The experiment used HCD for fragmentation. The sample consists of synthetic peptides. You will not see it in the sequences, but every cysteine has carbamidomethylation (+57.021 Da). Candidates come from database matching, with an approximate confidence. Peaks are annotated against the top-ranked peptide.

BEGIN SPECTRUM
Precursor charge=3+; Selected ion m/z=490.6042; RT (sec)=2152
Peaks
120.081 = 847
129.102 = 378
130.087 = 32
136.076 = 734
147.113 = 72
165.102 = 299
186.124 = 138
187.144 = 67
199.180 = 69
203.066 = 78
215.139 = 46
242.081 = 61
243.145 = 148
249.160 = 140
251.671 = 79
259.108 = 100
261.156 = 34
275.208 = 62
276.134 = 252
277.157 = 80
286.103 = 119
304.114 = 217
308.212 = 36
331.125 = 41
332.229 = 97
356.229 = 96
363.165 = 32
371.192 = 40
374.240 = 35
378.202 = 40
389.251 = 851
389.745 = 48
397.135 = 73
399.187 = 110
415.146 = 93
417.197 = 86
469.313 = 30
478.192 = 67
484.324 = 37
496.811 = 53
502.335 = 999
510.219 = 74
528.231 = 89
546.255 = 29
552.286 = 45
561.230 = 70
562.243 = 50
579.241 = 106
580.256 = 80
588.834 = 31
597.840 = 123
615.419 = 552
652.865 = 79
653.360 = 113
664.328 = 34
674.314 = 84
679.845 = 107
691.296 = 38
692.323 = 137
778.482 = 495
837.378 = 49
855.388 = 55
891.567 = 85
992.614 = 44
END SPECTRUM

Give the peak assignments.
| m/z | ion |
|---|---|
| 147.113 | y1 |
| 275.208 | y2 |
| 332.229 | y3 |
| 389.251 | y4 |
| 502.335 | y5 |
| 251.671 | y5 2+ |
| 615.419 | y6 |
| 308.212 | y6 2+ |
| 778.482 | y7 |
| 389.745 | y7 2+ |
| 891.567 | y8 |
| 992.614 | y9 |
| 496.811 | y9 2+ |
| 597.840 | y11 2+ |
| 276.134 | b2 |
| 363.165 | b3 |
| 478.192 | b4 |
| 579.241 | b5 |
| 692.323 | b6 |
| 855.388 | b7 |
| 129.102 | y1-H2O |
| 130.087 | y1-NH3 |
| 588.834 | y11-H2O 2+ |
| 652.865 | y12-H2O 2+ |
| 653.360 | y12-NH3 2+ |
| 259.108 | b2-NH3 |
| 561.230 | b5-H2O |
| 674.314 | b6-H2O |
| 837.378 | b7-H2O |
| 664.328 | a6 |
| 186.124 | internal-GK |
| 187.144 | internal-TL-CO |
| 203.066 | internal-SD |
| 215.139 | internal-TL |
| 243.145 | internal-GGK |
| 286.103 | internal-SDT-H2O |
| 304.114 | internal-SDT |
| 331.125 | internal-QSD |
| 356.229 | internal-IGGK |
| 378.202 | internal-TLY |
| 417.197 | internal-SDTL |
| 120.081 | imm F |
| 136.076 | imm Y |

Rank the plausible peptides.
FQSDTLYIIGGKK - 99%

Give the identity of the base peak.
Peak m/z 502.335 -> y5: the last 5 residues (IGGKK), charge 1+.

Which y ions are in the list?
y1, y2, y3, y4, y5, y6, y7, y8, y9 and y11.